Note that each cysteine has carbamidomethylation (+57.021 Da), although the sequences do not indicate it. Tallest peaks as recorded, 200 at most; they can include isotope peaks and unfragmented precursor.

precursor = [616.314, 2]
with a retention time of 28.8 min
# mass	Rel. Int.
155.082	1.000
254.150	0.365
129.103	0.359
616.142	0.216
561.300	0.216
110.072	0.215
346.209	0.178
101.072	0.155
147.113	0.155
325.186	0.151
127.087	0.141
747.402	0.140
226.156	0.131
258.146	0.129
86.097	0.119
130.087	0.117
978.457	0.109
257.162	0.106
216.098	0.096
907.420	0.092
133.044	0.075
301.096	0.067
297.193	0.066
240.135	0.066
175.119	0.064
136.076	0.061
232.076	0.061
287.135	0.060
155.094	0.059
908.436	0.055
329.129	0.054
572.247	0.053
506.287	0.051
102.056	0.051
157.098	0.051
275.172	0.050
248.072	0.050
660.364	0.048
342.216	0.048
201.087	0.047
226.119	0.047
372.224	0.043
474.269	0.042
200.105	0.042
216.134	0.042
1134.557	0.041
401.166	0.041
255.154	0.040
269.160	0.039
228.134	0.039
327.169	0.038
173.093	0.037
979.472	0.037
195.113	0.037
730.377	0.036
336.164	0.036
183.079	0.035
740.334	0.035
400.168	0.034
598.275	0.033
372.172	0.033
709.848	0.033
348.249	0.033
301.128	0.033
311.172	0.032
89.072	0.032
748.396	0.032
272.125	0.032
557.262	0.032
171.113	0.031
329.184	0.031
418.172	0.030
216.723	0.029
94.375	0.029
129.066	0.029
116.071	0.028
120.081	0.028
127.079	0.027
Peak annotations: 147.113 [y1], 275.172 [y2], 346.209 [y3], 474.269 [y4], 561.300 [y5], 660.364 [y6], 747.402 [y7], 907.420 [y8], 978.457 [y9], 1134.557 [y11], 155.082 [b2], 254.150 [b3], 325.186 [b4], 572.247 [b6], 129.103 [y1-H2O], 130.087 [y1-NH3], 257.162 [y2-H2O], 258.146 [y2-NH3], 329.184 [y3-NH3], 730.377 [y7-NH3], 740.334 [b8-H2O], 127.087 [a2], 226.156 [a3], 297.193 [a4], 157.098 [int. GV], 171.113 [int. VA], 200.105 [int. QA], 216.098 [int. SQ], 228.134 [int. GVA], 232.076 [int. AC], 248.072 [int. CS], 287.135 [int. SQA], 418.172 [int. VACS], 101.072 [immonium Q], 133.044 [immonium C(cam)], 255.154 [b3 13C]
Putative peptide: PGVACSVSQAQK
Estimated confidence: almost certain, 99%
Monoisotopic mass: 1230.6027 Da | Intensity explained: 68% | Cleavages seen: 11 of 11 | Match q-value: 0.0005 | Source protein: Large ribosomal subunit protein uL6 (RPL9, P32969) | Protein positions: 130-141 | Species: Homo sapiens | Measured neutral mass: 1230.613 Da

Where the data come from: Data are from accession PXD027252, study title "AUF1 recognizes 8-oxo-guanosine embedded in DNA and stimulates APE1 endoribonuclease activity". The biological source of the sample is Homo sapiens. Protease for the digest: trypsin. Instrument: Q Exactive; fragmentation: HCD.